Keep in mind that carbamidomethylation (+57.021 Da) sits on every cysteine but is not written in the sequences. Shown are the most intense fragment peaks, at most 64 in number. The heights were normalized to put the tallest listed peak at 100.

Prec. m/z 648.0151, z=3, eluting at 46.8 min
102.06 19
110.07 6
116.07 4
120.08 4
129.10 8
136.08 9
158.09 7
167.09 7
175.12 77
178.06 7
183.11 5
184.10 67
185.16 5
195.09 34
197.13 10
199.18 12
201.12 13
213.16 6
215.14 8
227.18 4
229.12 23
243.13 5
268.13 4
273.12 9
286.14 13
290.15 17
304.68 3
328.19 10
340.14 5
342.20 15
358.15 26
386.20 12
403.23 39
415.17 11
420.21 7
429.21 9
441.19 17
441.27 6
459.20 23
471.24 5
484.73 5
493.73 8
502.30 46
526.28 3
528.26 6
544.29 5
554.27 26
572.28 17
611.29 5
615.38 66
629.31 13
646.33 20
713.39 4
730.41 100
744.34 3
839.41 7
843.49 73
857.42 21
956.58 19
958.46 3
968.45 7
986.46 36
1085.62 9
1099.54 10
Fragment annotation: 175.12 y1 +R; 290.15 y2 +D; 403.23 y3 +L; 502.30 y4 +V; 615.38 y5 +L; 730.41 y6 +D; 843.49 y7 +I; 956.58 y8 +I; 1085.62 y9 +E; 195.09 b2 +GH; 358.15 b3 +Y; 459.20 b4 +T; 572.28 b5 +I; 629.31 b6 +G; 857.42 b7 +K(+100.02); 429.21 b7^2; 986.46 b8 +E; 493.73 b8^2; 1099.54 b9 +I; 158.09 y1-17; 273.12 y2-17; 386.20 y3-17; 713.39 y6-17; 340.14 b3-18; 441.19 b4-18; 554.27 b5-18; 611.29 b6-18; 839.41 b7-18; 420.21 b7-18^2; 968.45 b8-18; 484.73 b8-18^2; 167.09 a2; 544.29 a5; 958.46 a8; 185.16 int. LV-28; 197.13 int. TI-18; 199.18 int. II-28; 201.12 int. ID-28; 213.16 int. LV; 215.14 int. TI; 227.18 int. II; 229.12 int. ID; 243.13 int. EI; 286.14 int. GK(+100.02); 328.19 int. DLV; 342.20 int. IID; 441.27 int. IDLV; 528.26 int. IGK(+100.02)E; 102.06 imm E; 110.07 imm H; 136.08 imm Y
Putative peptide: GHYTIGK(+100.02)EIIDLVLDR (almost certain)
Modifications: succinylation on K7; Chemical formula: C87H140N22O28; Calculated monoisotopic mass: 1941.0207 Da; Explained intensity: 87%; Bonds covered: 14 of 15; Observed mass: 1941.023 Da; Stretches of unproven order: G1-H2

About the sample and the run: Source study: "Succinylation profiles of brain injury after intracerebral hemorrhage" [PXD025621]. The specimen is from Mus musculus. Brain tissue lysed in urea buffer with nicotinamide and trichostatin A, trypsin-digested, succinyllysine peptides enriched with antibody beads, C18 ZipTip desalting; EASY-nLC 1200 reverse-phase gradient, Q Exactive HF(-X) data-dependent HCD, label-free quantification. Recorded for this sample: strain: C57BL/6; material: brain tissue; treatment: sham (saline injection); time: 3 days after surgery; extract: succinyllysine-enriched peptides. Digestion: trypsin. Spectra from Q Exactive HF, fragmentation method HCD.